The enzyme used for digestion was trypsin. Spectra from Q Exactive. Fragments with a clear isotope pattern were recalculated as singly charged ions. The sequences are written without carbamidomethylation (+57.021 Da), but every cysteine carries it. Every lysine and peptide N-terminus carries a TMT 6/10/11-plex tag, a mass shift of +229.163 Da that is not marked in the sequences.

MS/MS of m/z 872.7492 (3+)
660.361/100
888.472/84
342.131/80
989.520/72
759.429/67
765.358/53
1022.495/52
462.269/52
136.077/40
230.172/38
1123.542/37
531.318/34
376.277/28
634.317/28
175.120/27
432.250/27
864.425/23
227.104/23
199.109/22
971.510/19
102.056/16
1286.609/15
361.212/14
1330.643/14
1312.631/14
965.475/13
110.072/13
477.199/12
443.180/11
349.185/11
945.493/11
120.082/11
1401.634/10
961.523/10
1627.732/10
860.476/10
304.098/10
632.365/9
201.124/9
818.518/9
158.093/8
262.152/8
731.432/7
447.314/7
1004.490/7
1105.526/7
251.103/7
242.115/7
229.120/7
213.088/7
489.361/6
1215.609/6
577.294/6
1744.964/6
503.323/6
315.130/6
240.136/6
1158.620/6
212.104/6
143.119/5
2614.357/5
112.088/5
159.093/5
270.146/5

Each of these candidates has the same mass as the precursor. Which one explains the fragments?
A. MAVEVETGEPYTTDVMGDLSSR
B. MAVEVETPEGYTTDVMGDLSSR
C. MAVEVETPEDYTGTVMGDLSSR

C, peptide MAVEVETPEDYTGTVMGDLSSR.

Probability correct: 99%
Matched peaks: 102.056 imm E; 112.088 imm R-NH3; 136.077 imm Y; 158.093 y1-NH3; 175.120 y1; 199.109 int. TP; 201.124 int. TV; 227.104 int. PE; 229.120 int. VE; 230.172 tag ion; 262.152 y2; 304.098 int. MGD; 342.131 int. PED; 349.185 y3; 361.212 b1; 432.250 b2; 443.180 int. TPED; 462.269 y4; 503.323 a3; 531.318 b3; 577.294 y5; 632.365 a4; 634.317 y6; 660.361 b4; 731.432 a5; 759.429 b5; 765.358 y7; 860.476 a6; 864.425 y8; 888.472 b6; 961.523 a7; 965.475 y9; 971.510 b7-H2O; 989.520 b7; 1004.490 y10-H2O; 1022.495 y10; 1105.526 y11-H2O; 1123.542 y11; 1215.609 b9; 1286.609 y12; 1312.631 b10-H2O; 1330.643 b10; 1401.634 y13; 1627.732 y15